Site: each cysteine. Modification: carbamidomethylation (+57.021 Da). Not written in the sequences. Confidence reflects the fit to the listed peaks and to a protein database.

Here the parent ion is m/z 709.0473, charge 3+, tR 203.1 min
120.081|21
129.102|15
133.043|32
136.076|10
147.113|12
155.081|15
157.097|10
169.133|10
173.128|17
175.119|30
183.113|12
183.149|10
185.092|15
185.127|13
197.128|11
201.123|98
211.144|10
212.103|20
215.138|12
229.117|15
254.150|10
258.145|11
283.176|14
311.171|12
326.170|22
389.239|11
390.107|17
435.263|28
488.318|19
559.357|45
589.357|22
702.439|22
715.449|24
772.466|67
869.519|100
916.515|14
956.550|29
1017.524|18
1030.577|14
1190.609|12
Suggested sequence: DPLDTLGSEGALSPGGVASLLR (good)
Chemical formula: C91H153N25O33 | Monoisotopic mass: 2124.1063 Da | Precursor mass error: +6.5 ppm | Measured neutral mass: 2124.120 Da | Residues whose order the peaks leave open: D1-L3, D4-L12, G16-V17, S19-L21
Peak assignments:
y1	175.119
y4	488.318
y5	559.357
y7	715.449
y8	772.466
y9	869.519
y9²⁺	435.263
y10	956.550
b3	326.170
a2	185.092
int. GV-CO	129.102
int. PG	155.081
int. GV	157.097
int. LS-CO	173.128
int. LS-H2O	183.113
int. PL-CO	183.149
int. AL	185.127
int. TL-H2O	197.128
int. LS	201.123
int. PL	211.144
int. PGG	212.103
int. TL	215.138
int. LD	229.117
int. LGS	258.145
int. PGGV	311.171

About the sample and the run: Material from Homo sapiens was analysed. Experimental condition: material: breast tumour tissue (FFPE) spiked with super-SILAC mix. The spectra were recorded with HCD fragmentation.